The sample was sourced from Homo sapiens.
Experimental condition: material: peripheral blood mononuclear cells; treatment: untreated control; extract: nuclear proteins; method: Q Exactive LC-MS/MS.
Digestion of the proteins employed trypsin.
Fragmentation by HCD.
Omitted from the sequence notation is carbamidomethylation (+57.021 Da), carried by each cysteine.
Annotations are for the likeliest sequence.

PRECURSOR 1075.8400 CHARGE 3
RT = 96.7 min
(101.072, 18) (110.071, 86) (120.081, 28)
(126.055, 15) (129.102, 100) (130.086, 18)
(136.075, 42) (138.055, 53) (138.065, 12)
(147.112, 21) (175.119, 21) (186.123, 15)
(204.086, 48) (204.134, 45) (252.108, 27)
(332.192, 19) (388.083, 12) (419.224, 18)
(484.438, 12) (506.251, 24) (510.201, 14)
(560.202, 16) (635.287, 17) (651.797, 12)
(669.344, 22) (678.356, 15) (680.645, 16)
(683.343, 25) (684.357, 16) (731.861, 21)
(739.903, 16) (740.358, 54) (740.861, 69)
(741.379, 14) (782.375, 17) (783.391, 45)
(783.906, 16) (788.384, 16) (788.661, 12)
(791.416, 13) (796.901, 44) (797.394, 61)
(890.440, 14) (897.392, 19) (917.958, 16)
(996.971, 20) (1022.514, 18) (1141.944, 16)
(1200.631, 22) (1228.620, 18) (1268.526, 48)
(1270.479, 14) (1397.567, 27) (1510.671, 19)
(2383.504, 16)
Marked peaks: Q immonium = 101.072 | H immonium = 110.071 | F immonium = 120.081 | y1-H2O = 129.102 | y1-NH3 = 130.086 | Y immonium = 136.075 | y1 = 147.112 | y2-H2O = 186.123 | y2 = 204.134 | y4 = 332.192 | y5 = 419.224 | y6 = 506.251 | y7 = 635.287 | y8 = 782.375 | y9 = 897.392 | y13 = 1268.526 | y14 = 1397.567 | y15 = 1510.671
Leading candidate: [Acetyl]-M[Oxidation]RLEKEIETYHNLLEGGQEDFESSGAGK [0.90]
Modifications: acetylation on the N-terminus and oxidation on M1; Formula: C137H213N37O51S; Calculated monoisotopic mass: 3224.4932 Da; Mass error: +1.5 ppm; Matched intensity: 40%; Bonds covered: 11 of 27; Protein: Keratin, type I cytoskeletal 9 (KRT9, P35527); Taxon: Homo sapiens; Order not shown by the fragments: M1-L13, G16-E19, G25-A26